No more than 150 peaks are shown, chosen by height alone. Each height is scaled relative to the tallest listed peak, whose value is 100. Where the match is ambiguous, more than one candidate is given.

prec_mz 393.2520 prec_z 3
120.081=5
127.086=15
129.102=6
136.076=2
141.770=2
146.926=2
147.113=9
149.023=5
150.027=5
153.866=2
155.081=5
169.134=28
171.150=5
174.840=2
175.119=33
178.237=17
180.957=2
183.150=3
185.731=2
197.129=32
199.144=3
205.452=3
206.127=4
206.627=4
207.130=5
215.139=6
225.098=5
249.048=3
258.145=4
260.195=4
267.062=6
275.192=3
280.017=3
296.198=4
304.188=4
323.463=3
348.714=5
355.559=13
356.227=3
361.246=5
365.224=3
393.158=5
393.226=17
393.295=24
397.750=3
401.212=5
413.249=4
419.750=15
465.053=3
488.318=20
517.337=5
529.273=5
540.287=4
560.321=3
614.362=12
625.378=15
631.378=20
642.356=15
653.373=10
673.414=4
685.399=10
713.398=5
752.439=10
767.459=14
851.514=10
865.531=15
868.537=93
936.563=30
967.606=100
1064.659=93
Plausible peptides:
- LPVVVIRPER, probability 0.98
Modified residues: none | Monoisotopic mass: 1176.7343 Da | Error: -0.1 ppm | Explained intensity: 53% | Backbone bonds with an ion: 5 of 9 | Observed mass: 1176.734 Da
Marked peaks: {"169.134": "PV-CO internal", "171.150": "VV-CO internal", "175.119": "y1", "183.150": "a2", "197.129": "PV internal", "199.144": "VV internal", "296.198": "PVV internal", "355.559": "y9(3+)", "401.212": "y3", "540.287": "y4-NH3", "653.373": "y5-NH3", "752.439": "y6-NH3", "851.514": "y7-NH3", "868.537": "y7", "967.606": "y8", "1064.659": "y9"}

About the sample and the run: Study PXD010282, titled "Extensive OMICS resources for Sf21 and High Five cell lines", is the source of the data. The study's record names Spodoptera frugiperda and Trichoplusia ni. Experimental condition: strain: High Five; material: cells; extract: tryptic peptides, high pH reversed-phase prefractionated; method: MaxQuant Andromeda peak list, HCD FTMS. The peptides come from proteins digested with trypsin. The peak lists were processed by MaxQuant, which moves fragments of known charge to their 1+ m/z.